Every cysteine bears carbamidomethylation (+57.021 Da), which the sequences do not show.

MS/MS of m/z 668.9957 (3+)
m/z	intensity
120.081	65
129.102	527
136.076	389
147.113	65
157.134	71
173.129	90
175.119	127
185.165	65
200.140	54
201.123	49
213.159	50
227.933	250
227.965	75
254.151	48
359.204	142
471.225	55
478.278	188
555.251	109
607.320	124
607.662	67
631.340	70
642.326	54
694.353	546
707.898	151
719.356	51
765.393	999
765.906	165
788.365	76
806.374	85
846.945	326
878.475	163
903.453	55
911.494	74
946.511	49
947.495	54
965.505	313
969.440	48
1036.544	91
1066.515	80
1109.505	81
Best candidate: VGKM(+15.99)DATSYASIASEFGVR - confident, 99%
Mods: oxidation on M4
Theoretical neutral mass: 2003.9622 Da
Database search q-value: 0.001
Observed mass: 2003.965 Da
Stretches of unproven order: V1-S8, F16-V18
Fragment assignments:
- y1, 175.119
- y4, 478.278
- y5, 607.320
- y6, 694.353
- y7, 765.393
- y8, 878.475
- y9, 965.505
- y10, 1036.544
- b8, 806.374
- b9, 969.440
- y9-H2O, 947.495
- b8-H2O, 788.365
- b11-H2O, 1109.505
- b11-H2O²⁺, 555.251
- a2, 129.102
- SI-CO internal, 173.129
- SI internal, 201.123
- immonium F, 120.081
- immonium Y, 136.076

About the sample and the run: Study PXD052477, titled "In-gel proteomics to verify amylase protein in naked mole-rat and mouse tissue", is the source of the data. Species listed for the study: Mus musculus and Heterocephalus glaber. Sample conditions: extract: in-gel tryptic digest. Peptides were produced with trypsin as the protease. The instrument in this experiment was Orbitrap Exploris 480; ions were fragmented by HCD.